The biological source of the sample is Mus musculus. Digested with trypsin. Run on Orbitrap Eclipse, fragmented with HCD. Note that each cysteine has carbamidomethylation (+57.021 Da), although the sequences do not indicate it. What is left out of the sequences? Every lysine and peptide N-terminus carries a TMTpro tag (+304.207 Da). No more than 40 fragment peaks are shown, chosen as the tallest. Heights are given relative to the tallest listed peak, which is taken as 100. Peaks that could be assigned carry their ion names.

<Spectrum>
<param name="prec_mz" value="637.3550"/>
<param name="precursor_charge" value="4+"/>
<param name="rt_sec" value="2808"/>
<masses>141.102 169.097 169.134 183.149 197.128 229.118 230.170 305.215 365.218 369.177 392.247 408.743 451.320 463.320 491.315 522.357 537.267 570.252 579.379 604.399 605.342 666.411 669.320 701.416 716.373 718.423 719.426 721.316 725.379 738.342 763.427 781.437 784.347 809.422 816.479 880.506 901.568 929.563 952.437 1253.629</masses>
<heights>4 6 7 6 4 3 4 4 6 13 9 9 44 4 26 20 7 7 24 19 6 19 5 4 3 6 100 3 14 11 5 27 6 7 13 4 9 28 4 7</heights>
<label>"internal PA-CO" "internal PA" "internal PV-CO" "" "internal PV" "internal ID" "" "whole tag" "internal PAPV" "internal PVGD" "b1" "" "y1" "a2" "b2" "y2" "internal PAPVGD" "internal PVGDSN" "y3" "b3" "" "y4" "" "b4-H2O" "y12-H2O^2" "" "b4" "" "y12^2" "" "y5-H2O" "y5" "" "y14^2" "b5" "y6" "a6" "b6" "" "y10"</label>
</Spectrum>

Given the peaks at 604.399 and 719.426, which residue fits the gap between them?
The distance between the peaks is 115.027, which fits the residue mass of aspartate (D), 115.027.

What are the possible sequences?
SVIDPIPAPVGDSNVDSGAK (confidence 99%)

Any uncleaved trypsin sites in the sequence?
No missed cleavages.